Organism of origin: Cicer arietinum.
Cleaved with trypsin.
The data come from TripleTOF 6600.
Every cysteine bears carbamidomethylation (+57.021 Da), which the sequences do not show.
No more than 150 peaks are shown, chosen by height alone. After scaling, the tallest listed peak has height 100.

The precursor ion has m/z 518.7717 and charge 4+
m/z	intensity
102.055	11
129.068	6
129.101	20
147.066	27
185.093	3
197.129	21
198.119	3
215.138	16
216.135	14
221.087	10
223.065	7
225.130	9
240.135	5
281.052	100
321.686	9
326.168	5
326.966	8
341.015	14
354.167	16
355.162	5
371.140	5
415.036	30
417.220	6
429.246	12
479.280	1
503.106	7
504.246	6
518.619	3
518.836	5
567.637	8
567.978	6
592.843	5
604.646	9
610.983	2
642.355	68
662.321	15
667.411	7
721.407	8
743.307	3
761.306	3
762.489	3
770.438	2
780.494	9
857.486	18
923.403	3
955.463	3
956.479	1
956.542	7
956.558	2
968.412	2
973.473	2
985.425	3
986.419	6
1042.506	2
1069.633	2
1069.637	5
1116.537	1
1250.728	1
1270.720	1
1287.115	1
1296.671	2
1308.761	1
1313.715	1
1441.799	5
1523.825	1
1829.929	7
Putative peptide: EIEMQKEDLVSKPEQIR
Est. probability: 0.99
Chemical formula: C88H150N24O31S
Precursor error: -2.1 ppm
Share of listed intensity explained: 34%
Precursor neutral mass: 2071.058 Da
Stretches of unproven order: E1-I2, M4-Q5, P13-R17
Explained peaks:
- 102.055: a1
- 215.138: a2
- 321.686: y5++
- 354.167: b3-H2O
- 355.162: int. PEQ
- 429.246: y7++
- 567.637: y14+++
- 592.843: y10++
- 642.355: y5
- 721.407: y12++
- 770.438: y6
- 857.486: y7
- 956.558: y8
- 985.425: b8-H2O
- 986.419: b8-NH3
- 1069.637: y9
- 1116.537: b9
- 1296.671: y11-NH3
- 1313.715: y11
- 1441.799: y12
- 1829.929: y15